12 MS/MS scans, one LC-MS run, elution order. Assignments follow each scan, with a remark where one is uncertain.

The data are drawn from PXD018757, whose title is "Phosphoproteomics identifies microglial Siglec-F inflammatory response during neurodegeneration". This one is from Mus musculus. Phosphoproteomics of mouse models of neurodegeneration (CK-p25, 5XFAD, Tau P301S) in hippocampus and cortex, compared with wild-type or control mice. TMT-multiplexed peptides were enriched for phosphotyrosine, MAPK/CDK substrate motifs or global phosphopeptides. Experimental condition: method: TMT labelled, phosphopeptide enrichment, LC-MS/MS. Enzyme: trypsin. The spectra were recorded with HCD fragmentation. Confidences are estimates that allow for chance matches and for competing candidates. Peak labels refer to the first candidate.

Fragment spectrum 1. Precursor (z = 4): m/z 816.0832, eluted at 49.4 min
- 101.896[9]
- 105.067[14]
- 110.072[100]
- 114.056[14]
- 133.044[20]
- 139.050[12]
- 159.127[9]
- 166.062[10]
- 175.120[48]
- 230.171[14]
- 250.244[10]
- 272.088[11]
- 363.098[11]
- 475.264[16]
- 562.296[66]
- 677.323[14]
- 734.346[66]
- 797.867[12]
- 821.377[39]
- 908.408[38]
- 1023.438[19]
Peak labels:
175.12,y1 +R
475.26,y4 +NSV
562.30,y5 +S
677.32,y6 +D
734.35,y7 +G
821.38,y8 +S
908.41,y9 +S
1023.44,y10 +D
114.06,b1 +[Acetyl]-A
363.10,internal-SC[Carbamidomethyl]D
110.07,imm(H)
133.04,imm(C(cam))
Plausible peptides: {"[Acetyl]-ASS[Phospho]PHQQLLHHHS[Phospho]TEVSC[Carbamidomethyl]DSSGDSNSVR": "20%", "[Acetyl]-AS[Phospho]S[Phospho]PHQQLLHHHSTEVSC[Carbamidomethyl]DSSGDSNSVR": "20%", "[Acetyl]-ASS[Phospho]PHQQLLHHHSTEVS[Phospho]C[Carbamidomethyl]DSSGDSNSVR": "15%", "[Acetyl]-ASS[Phospho]PHQQLLHHHST[Phospho]EVSC[Carbamidomethyl]DSSGDSNSVR": "15%"}
Localization is not certain.

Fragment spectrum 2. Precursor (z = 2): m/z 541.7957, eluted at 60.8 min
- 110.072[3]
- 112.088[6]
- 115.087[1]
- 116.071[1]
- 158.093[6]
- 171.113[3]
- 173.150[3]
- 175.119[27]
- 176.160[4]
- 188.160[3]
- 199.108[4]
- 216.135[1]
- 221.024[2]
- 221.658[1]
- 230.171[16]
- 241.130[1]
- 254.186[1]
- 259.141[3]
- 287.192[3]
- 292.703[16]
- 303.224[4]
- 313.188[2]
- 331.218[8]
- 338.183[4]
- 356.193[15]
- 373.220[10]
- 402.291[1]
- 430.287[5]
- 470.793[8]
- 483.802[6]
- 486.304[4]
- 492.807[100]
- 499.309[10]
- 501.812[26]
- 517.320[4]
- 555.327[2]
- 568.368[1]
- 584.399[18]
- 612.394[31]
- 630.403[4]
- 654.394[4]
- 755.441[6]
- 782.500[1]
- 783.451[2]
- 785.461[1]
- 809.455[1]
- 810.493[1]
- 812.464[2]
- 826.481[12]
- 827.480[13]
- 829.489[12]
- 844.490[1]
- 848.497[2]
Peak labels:
175.12,y1 +R
373.22,y3 +PT
486.30,y4 +L
331.22,b1 +[TMT6plex]-T
430.29,b2 +V
158.09,y1-NH3
259.14,y2-NH3
356.19,y3-NH3
555.33,y5-H3PO4
654.39,y6-H3PO4
499.31,b3-H3PO4
612.39,b4-H3PO4
810.49,b6-H3PO4
303.22,a1
402.29,a2
492.81,prec-H3PO4++
171.11,internal-PT-CO
199.11,internal-PT
112.09,imm(R-NH3)
230.17,tag ion
Plausible peptides: {"[TMT6plex]-TVS[Phospho]LPTR": "99%"}

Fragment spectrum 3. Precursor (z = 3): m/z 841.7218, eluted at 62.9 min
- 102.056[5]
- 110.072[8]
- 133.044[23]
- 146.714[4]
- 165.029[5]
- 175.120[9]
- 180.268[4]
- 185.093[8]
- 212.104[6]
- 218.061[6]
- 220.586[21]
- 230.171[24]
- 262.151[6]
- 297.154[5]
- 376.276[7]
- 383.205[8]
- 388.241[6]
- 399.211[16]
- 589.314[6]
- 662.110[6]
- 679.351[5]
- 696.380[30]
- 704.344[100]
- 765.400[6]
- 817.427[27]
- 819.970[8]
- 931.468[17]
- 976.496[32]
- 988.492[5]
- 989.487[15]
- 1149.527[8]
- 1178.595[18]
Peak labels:
175.12,y1 +R
262.15,y2 +S
399.21,y3 +H
696.38,y6 +PSL
388.24,b2 +[TMT6plex]-SA
589.31,b5 +SGG
704.34,b6 +D
817.43,b7 +L
931.47,b8 +N
988.49,b9 +G
679.35,y6-NH3
765.40,y7-H3PO4
383.21,y7-H3PO4++
976.50,y9-H3PO4
1178.60,y11-H3PO4
185.09,internal-PS
212.10,internal-PN
218.06,internal-GC[Carbamidomethyl]
110.07,imm(H)
133.04,imm(C(cam))
230.17,tag ion
Plausible peptides: {"[TMT6plex]-SASGGDLNGC[Carbamidomethyl]VTTPNS[Phospho]PSLHSR": "99%"}

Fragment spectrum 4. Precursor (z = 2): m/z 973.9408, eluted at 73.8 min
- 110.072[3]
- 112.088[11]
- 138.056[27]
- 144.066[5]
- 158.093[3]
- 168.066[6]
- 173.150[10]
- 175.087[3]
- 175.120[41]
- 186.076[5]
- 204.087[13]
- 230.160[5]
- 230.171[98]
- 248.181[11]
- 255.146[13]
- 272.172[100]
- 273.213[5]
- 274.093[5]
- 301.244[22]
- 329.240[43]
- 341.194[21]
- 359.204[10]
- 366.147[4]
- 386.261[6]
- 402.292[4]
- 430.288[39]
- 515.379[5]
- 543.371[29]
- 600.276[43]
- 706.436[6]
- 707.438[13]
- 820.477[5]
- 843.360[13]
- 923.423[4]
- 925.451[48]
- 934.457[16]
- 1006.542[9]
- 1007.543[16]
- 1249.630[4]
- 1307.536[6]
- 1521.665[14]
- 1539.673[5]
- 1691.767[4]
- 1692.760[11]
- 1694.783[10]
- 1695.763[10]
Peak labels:
175.12,y1 +R
272.17,y2 +P
329.24,b1 +[TMT6plex]-V
430.29,b2 +T
543.37,b3 +L
706.44,b4 +Y
820.48,b5 +N
1006.54,b7 +AD
1249.63,b9 +QD
158.09,y1-NH3
255.15,y2-NH3
341.19,y3-H3PO4
600.28,y6-H3PO4
843.36,y8-H3PO4
301.24,a1
402.29,a2
515.38,a3
112.09,imm(R-NH3)
230.17,tag ion
Plausible peptides: {"[TMT6plex]-VTLYNADQDGSDS[Phospho]PR": "75%", "[TMT6plex]-VTLYNADQDGS[Phospho]DSPR": "25%"}
Localization is not certain.

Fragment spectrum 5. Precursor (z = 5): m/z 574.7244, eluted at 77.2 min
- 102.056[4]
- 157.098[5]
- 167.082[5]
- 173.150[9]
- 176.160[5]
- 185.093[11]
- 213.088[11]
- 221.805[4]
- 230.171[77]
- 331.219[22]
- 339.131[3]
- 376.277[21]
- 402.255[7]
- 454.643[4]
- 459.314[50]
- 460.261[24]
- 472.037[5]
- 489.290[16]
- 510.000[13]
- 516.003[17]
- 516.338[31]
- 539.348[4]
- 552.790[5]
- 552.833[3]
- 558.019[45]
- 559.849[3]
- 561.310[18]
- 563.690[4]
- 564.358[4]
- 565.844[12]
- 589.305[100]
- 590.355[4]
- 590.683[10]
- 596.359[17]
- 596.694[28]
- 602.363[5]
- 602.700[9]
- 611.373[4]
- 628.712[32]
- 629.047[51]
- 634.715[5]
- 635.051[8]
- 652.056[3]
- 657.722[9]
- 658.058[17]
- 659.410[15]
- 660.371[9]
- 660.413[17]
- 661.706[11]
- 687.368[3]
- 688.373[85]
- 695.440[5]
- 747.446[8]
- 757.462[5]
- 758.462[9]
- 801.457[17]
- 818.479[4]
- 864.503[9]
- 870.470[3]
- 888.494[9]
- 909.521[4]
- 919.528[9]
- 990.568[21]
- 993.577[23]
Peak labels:
376.28,y1 +K[TMT6plex]
459.31,y4++ +PSK[TMT6plex]
590.68,y10+++
331.22,b1 +[TMT6plex]-T
460.26,b2 +E
589.31,b3 +E
688.37,b4 +V
801.46,b5 +L
888.49,b6 +S
561.31,a3
102.06,imm(E)
230.17,tag ion
Plausible peptides: {"[TMT6plex]-TEEVLSPDGSPSK[TMT6plex]S[Phospho]PSK[TMT6plex]K[TMT6plex]": "50%", "[TMT6plex]-TEEVLSPDGS[Phospho]PSK[TMT6plex]SPSK[TMT6plex]K[TMT6plex]": "35%", "[TMT6plex]-TEEVLSPDGSPS[Phospho]K[TMT6plex]SPSK[TMT6plex]K[TMT6plex]": "10%"}
Localization is not certain.

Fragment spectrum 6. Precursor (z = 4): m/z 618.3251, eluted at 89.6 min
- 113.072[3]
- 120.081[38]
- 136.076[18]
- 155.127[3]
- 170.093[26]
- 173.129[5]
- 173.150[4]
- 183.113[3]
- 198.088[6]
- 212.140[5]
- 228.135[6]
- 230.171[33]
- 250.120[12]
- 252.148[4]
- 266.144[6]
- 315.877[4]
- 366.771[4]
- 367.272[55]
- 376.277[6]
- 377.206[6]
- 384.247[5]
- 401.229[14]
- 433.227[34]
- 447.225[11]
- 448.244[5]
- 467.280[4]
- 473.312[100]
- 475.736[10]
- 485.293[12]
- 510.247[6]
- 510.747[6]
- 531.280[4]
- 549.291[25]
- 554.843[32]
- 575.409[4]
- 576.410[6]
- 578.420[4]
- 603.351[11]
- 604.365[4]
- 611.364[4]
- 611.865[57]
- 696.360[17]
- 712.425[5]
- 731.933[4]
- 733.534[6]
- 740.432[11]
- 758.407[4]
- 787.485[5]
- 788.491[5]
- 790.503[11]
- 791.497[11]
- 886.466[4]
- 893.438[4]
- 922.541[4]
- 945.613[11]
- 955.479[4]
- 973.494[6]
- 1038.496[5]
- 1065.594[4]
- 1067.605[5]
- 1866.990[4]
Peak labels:
376.28,y1 +K[TMT6plex]
733.53,y2 +K[TMT6plex]
367.27,y2++
945.61,y4 +PD
473.31,y4++
315.88,y4+++
554.84,y5++ +Y
611.87,y6++ +N
740.43,y9++ +GSI
377.21,b1 +[TMT6plex]-M[Oxidation]
448.24,b2 +A
549.29,b3 +T
696.36,b4 +F
603.35,y6-NH3++
384.25,b2-CH4SO
485.29,b3-CH4SO
531.28,b3-H2O
893.44,b7-H3PO4
228.14,internal-IN
120.08,imm(F)
136.08,imm(Y)
230.17,tag ion
Plausible peptides: {"[TMT6plex]-M[Oxidation]ATFGS[Phospho]AGSINYPDK[TMT6plex]K[TMT6plex]": "98%"}

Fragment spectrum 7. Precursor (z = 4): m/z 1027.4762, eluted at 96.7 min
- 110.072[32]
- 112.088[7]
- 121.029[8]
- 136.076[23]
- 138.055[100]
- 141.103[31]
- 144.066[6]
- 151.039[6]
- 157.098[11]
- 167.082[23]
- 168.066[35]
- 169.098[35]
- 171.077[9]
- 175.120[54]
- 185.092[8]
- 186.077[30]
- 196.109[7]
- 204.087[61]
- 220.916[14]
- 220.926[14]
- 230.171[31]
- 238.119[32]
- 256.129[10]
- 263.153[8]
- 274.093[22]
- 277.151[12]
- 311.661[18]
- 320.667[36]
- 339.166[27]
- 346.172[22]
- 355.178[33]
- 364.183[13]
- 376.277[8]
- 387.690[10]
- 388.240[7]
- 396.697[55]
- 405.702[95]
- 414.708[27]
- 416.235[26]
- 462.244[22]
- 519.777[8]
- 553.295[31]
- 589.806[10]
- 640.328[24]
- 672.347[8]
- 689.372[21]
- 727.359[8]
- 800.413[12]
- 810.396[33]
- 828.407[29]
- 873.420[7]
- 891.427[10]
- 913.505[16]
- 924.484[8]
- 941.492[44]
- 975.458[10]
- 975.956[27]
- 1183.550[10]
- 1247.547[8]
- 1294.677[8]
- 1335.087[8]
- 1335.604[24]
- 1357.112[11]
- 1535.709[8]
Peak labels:
175.12,y1 +R
689.37,y6
891.43,y8 +SD
975.46,y18++
416.24,b2 +[TMT6plex]-GE
553.30,b3 +H
277.15,b3++
640.33,b4 +S
320.67,b4++
727.36,b5 +S
364.18,b5++
828.41,b6 +T
414.71,b6++
941.49,b7 +L
519.78,b8++ +P
672.35,y6-NH3
873.42,y8-H2O
1357.11,y26-NH3++
311.66,b4-H2O++
355.18,b5-H2O++
810.40,b6-H2O
405.70,b6-H2O++
462.24,b7-H2O++
589.81,b10-H3PO4++
388.24,a2
800.41,a6
141.10,internal-PA-CO
157.10,internal-PS-CO
167.08,internal-PS-H2O
169.10,internal-PA
185.09,internal-PS
110.07,imm(H)
112.09,imm(R-NH3)
136.08,imm(Y)
230.17,tag ion
Plausible peptides: {"[TMT6plex]-GEHSSTLPAS[Phospho]TPSYTSGTSPTSLSSLEEDSDSSPSRR": "45%", "[TMT6plex]-GEHSSTLPAST[Phospho]PSYTSGTSPTSLSSLEEDSDSSPSRR": "20%", "[TMT6plex]-GEHSSTLPASTPSY[Phospho]TSGTSPTSLSSLEEDSDSSPSRR": "5%", "[TMT6plex]-GEHSSTLPASTPSYTSGTS[Phospho]PTSLSSLEEDSDSSPSRR": "5%"}
Localization is not certain.

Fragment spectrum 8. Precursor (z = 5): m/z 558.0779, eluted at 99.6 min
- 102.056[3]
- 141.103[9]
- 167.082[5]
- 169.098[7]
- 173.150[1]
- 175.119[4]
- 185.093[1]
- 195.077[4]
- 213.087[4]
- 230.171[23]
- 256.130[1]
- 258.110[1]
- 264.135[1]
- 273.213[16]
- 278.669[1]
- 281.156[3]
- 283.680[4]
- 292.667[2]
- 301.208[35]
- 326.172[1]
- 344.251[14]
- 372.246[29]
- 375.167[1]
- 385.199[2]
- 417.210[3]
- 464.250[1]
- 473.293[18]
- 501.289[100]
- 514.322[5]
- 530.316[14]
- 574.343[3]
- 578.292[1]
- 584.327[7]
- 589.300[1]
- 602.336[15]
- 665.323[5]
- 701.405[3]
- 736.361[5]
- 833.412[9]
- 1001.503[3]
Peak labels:
175.12,y1 +R
464.25,y4 +TST
578.29,y5 +N
665.32,y6 +S
736.36,y7 +A
833.41,y8 +P
417.21,y8++
1001.50,y10 +PA
301.21,b1 +[TMT6plex]-A
372.25,b2 +A
501.29,b3 +E
602.34,b4 +T
701.41,b5 +V
584.33,b4-H2O
273.21,a1
344.25,a2
473.29,a3
574.34,a4
141.10,internal-AP-CO
169.10,internal-AP
185.09,internal-PD-CO
213.09,internal-PD
256.13,internal-PAS
326.17,internal-PDL
102.06,imm(E)
230.17,tag ion
Plausible peptides: {"[TMT6plex]-AAETVPDLPS[Phospho]PPTEAPAPASNTSTR": "85%", "[TMT6plex]-AAETVPDLPSPPT[Phospho]EAPAPASNTSTR": "15%"}
Localization is not certain.

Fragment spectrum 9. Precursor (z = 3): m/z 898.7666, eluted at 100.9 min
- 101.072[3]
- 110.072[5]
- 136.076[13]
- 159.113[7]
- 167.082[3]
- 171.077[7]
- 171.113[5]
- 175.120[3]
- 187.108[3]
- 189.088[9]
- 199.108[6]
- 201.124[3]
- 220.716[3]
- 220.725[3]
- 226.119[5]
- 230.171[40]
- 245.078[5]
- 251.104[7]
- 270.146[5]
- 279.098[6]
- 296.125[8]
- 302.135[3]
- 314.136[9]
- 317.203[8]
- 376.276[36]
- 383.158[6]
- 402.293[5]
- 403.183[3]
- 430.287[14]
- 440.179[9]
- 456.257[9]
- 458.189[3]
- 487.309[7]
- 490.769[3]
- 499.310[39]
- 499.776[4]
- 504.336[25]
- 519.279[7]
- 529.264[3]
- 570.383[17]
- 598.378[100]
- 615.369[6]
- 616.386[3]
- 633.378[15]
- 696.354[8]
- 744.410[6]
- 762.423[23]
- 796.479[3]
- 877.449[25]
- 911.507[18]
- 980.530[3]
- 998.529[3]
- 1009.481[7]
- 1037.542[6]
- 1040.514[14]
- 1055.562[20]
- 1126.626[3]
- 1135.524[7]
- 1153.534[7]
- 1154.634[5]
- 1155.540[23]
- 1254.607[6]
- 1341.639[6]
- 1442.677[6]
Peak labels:
376.28,y1 +K[TMT6plex]
504.34,y2 +Q
633.38,y3 +E
762.42,y4 +E
877.45,y5 +D
1040.51,y6 +Y
1155.54,y7 +D
1254.61,y8 +V
1341.64,y9 +S
1442.68,y10 +T
317.20,b1 +[TMT6plex]-S
430.29,b2 +L
696.35,b4 +S[Phospho]V
1009.48,b7 +PTD
1153.53,b9 +SG
487.31,y2-NH3
615.37,y3-H2O
744.41,y4-H2O
499.31,b3-H3PO4
598.38,b4-H3PO4
796.48,b6-H3PO4
911.51,b7-H3PO4
998.53,b8-H3PO4
1055.56,b9-H3PO4
1135.52,b9-H2O
1154.63,b10-H3PO4
402.29,a2
159.11,internal-SV-CO
171.08,internal-TS-H2O
171.11,internal-PT-CO
187.11,internal-SV
189.09,internal-TS
199.11,internal-PT
201.12,internal-VT
245.08,internal-DE
251.10,internal-DY-CO
279.10,internal-DY
296.13,internal-PTD-H2O
302.14,internal-SVD
314.14,internal-PTD
403.18,internal-TSVD
458.19,internal-PTDSG
101.07,imm(Q)
136.08,imm(Y)
230.17,tag ion
Plausible peptides: {"[TMT6plex]-SLS[Phospho]VPTDSGVTSVDYDEEQK[TMT6plex]": "98%"}

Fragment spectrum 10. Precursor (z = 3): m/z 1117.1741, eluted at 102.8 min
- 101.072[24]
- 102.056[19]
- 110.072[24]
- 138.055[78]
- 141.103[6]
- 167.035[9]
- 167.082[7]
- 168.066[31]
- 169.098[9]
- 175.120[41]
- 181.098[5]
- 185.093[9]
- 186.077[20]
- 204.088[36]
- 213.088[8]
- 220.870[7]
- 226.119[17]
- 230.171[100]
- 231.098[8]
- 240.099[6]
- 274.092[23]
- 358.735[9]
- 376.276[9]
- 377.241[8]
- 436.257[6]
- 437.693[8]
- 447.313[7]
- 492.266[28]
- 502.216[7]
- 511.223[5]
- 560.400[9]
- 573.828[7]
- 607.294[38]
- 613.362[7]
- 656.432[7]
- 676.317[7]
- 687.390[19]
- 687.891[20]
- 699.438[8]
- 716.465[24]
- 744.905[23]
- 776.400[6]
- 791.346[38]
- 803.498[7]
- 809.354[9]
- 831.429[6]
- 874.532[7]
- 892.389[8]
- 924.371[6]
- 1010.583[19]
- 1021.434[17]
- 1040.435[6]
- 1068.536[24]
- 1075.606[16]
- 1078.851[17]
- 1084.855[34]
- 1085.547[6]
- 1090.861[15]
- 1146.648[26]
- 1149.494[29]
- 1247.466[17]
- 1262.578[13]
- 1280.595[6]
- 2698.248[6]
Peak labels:
175.12,y1 +R
716.47,y4 +PSK[TMT6plex]
358.74,y4++
803.50,y5 +S
874.53,y6 +A
1075.61,y8 +NS
1146.65,y9 +A
573.83,y9++
687.39,y11++ +NL
744.91,y12++ +D
377.24,b1 +[TMT6plex]-F
492.27,b2 +D
607.29,b3 +D
809.35,b5 +SD
1247.47,b8 +T[Phospho]EQ
699.44,y4-NH3
676.32,b4-H2O
791.35,b5-H2O
892.39,b6-H3PO4
1021.43,b7-H3PO4
1149.49,b8-H3PO4
1262.58,b9-H3PO4
101.07,imm(Q)
102.06,imm(E)
230.17,tag ion
687.89,y11++ 13C
Plausible peptides: {"[TMT6plex]-FDDSDT[Phospho]EQIAEEGDDNLANSASPSK[TMT6plex]R": "90%", "[TMT6plex]-FDDS[Phospho]DTEQIAEEGDDNLANSASPSK[TMT6plex]R": "5%"}
Localization is not certain.

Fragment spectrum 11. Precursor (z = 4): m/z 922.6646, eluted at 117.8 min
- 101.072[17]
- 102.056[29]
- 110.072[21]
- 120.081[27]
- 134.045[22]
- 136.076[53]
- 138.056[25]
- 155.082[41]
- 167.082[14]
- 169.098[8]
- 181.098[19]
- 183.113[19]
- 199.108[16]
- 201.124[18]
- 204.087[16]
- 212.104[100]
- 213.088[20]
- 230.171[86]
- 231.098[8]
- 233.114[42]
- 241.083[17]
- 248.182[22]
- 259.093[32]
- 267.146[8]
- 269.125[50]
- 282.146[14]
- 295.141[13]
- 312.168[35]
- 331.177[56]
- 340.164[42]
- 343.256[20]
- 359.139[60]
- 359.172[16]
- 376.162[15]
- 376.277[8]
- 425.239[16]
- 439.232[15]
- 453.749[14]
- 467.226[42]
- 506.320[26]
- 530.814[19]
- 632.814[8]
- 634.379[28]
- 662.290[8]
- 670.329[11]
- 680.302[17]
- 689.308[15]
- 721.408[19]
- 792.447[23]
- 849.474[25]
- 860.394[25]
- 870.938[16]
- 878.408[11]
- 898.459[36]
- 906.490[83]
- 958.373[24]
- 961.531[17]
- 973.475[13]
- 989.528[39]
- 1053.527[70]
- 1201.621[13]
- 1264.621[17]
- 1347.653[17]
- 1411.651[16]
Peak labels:
134.05,y1 +D
233.11,y2 +V
343.26,b1 +[TMT6plex]-L
506.32,b2 +Y
634.38,b3 +Q
721.41,b4 +S
792.45,b5 +A
849.47,b6 +G
906.49,b7 +G
1053.53,b8 +M[Oxidation]
1264.62,b11 +PGG
1411.65,b12 +M[Oxidation]
989.53,b8-CH4SO
1347.65,b12-CH4SO
212.10,internal-PGG
269.13,internal-PGGG
340.16,internal-PGGGA
359.14,internal-GGM[Oxidation]P
359.17,internal-PGGF
101.07,imm(Q)
102.06,imm(E)
120.08,imm(F)
136.08,imm(Y)
230.17,tag ion
Plausible peptides: {"[TMT6plex]-LYQSAGGM[Oxidation]PGGM[Oxidation]PGGFPGGGAPPS[Phospho]GGASSGPTIEEVD": "20%", "[TMT6plex]-LYQSAGGM[Oxidation]PGGM[Oxidation]PGGFPGGGAPPSGGAS[Phospho]SGPTIEEVD": "20%", "[TMT6plex]-LYQSAGGM[Oxidation]PGGM[Oxidation]PGGFPGGGAPPSGGASSGPT[Phospho]IEEVD": "20%", "[TMT6plex]-LYQSAGGM[Oxidation]PGGM[Oxidation]PGGFPGGGAPPSGGASS[Phospho]GPTIEEVD": "20%"}
Localization is not certain.

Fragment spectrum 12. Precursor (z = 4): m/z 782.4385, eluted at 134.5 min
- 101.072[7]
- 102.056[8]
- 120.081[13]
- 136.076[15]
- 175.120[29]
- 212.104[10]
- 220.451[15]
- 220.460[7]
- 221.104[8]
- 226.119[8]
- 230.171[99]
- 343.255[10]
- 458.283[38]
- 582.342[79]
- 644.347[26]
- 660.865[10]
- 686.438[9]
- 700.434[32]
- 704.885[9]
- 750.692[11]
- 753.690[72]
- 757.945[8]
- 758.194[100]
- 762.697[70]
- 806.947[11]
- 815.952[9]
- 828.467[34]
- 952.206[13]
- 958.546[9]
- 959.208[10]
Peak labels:
175.12,y1 +R
582.34,y8++
343.26,b1 +[TMT6plex]-L
458.28,b2 +D
644.35,b4 +GE
828.47,b6 +LA
700.43,b9++ +ITK[TMT6plex]
757.95,prec-H3PO4++++
102.06,imm(E)
136.08,imm(Y)
230.17,tag ion
Plausible peptides: {"[TMT6plex]-LDGELAITK[TMT6plex]PNVSS[Phospho]PSK[TMT6plex]LGYNR": "70%", "[TMT6plex]-LDGELAITK[TMT6plex]PNVS[Phospho]SPSK[TMT6plex]LGYNR": "15%"}
Localization is not certain.